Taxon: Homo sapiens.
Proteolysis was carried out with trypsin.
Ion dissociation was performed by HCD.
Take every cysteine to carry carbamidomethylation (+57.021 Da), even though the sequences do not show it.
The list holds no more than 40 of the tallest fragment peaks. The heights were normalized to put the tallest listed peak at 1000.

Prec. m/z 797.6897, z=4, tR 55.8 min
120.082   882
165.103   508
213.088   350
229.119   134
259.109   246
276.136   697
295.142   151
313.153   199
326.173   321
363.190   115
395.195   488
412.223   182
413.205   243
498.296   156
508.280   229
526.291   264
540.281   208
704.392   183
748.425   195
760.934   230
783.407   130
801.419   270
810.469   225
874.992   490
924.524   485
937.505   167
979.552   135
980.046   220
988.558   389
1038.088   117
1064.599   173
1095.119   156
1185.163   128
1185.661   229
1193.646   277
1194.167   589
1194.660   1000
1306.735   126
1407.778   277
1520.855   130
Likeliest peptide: FQPDLSLPTNVQVEVITIESTKSGLKSEK (99%)
Modifications: none
Chemical formula: C141H235N35O48
Calculated mass: 3186.7024 Da
Intensity explained: 87%
Bonds covered: 15 of 28
Stretches of unproven order: F1-Q2, P3-L7, P8-T9, S20-K22, S23-K26, S27-K29
Annotated peaks:
120.082   882 (imm(F))
165.103   508 (?)
213.088   350 (internal PD)
229.119   134 (internal DL)
259.109   246 (b2-NH3)
276.136   697 (b2)
295.142   151 (internal PTN-H2O)
313.153   199 (internal PTN)
326.173   321 (internal PDL)
363.190   115 (y3)
395.195   488 (?)
412.223   182 (internal PTNV)
413.205   243 (internal PDLS)
498.296   156 (?)
508.280   229 (?)
526.291   264 (internal PDLSL)
540.281   208 (internal PTNVQ)
704.392   183 (y13²⁺)
748.425   195 (y7)
760.934   230 (y14²⁺)
783.407   130 (b7-H2O)
801.419   270 (b7)
810.469   225 (y15²⁺)
874.992   490 (y16²⁺)
924.524   485 (y17²⁺)
937.505   167 (?)
979.552   135 (y18-H2O²⁺)
980.046   220 (y18-NH3²⁺)
988.558   389 (y18²⁺)
1038.088   117 (y19²⁺)
1064.599   173 (y10)
1095.119   156 (y20²⁺)
1185.163   128 (y22-H2O²⁺)
1185.661   229 (y22-H2O²⁺ 13C)
1193.646   277 (y11)
1194.167   589 (y22²⁺)
1194.660   1000 (y22²⁺ 13C)
1306.735   126 (y12)
1407.778   277 (y13)
1520.855   130 (y14)